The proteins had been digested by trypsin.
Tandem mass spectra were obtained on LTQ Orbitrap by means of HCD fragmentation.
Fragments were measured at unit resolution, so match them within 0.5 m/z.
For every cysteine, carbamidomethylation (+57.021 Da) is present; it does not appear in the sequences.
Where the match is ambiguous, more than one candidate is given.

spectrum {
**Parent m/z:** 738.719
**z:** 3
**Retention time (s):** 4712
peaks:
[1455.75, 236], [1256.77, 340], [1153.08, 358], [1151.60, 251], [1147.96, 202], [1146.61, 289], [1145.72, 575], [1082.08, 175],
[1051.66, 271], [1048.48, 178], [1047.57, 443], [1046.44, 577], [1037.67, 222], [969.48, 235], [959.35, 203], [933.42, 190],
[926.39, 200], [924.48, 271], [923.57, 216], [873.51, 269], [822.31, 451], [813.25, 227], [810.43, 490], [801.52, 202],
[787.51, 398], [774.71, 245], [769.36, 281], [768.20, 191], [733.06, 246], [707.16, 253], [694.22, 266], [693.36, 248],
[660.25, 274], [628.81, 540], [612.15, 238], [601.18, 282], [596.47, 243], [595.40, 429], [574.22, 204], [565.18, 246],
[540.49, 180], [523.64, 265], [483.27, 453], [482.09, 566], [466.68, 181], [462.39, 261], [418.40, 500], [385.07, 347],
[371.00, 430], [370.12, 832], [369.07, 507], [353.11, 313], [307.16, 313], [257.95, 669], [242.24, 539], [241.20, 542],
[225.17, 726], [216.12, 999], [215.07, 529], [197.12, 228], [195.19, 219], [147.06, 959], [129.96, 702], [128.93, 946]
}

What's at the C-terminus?
K (lysine).

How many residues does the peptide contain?
19 amino acid residues.

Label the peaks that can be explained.
147.06 → y1 +K
418.40 → y4 +SAL
565.18 → y5 +F
822.31 → y7 +QE
959.35 → y8 +H
1046.44 → y9 +S
523.64 → y9²⁺
1145.72 → y10 +V
801.52 → y14²⁺
257.95 → b2 +QE
369.07 → b3-H2O
370.12 → b3-NH3
482.09 → b4-H2O
810.43 → b7-H2O
923.57 → b8-H2O
924.48 → b8-NH3
933.42 → b16-H2O²⁺
694.22 → y6 or y12²⁺
733.06 → parent-H2O³⁺
1047.57 → y9 13C
1146.61 → y10 13C

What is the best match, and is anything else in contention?
QEELLSQIQVSHQEFSALK
Certainty: 0.99

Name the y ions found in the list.
y1, y4, y5, y7, y8, y9, y10 and y14.